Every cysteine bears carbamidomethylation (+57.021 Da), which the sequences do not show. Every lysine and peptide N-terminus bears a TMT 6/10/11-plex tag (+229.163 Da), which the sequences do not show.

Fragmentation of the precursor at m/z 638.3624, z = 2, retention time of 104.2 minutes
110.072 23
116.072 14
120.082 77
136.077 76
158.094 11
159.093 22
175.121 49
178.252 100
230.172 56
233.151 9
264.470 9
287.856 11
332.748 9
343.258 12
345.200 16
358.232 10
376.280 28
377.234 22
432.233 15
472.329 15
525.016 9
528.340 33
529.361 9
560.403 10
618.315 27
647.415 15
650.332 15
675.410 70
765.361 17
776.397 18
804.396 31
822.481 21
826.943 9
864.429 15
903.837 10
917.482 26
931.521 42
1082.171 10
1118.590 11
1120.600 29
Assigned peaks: y1 at 175.121; y4 at 472.329; y7 at 931.521; b1 at 345.200; b2 at 432.233; b3 at 618.315; b4 at 804.396; b5 at 917.482; y1-NH3 at 158.094; a4 at 776.397; immonium W at 159.093; cleaved tag at 230.172
First choice: DSWWLIAR
Estimated confidence: very strong, 98%
Chemical formula: C58[13C]4H91N14[15N]O14 | Theoretical neutral mass: 1274.6974 Da | Mass error: +10.0 ppm | Matched intensity: 32% | Measured neutral mass: 1274.710 Da | Order not shown by the fragments: I6-A7

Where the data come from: Species of origin: Desulfitobacterium hafniense DCB-2. Sample conditions: strain: DCB-2; material: cells; extract: OFF-Gel peptide fraction; fraction: 05. Enzyme: trypsin. For these measurements the instrument was Orbitrap Fusion Lumos and fragmentation was done by HCD.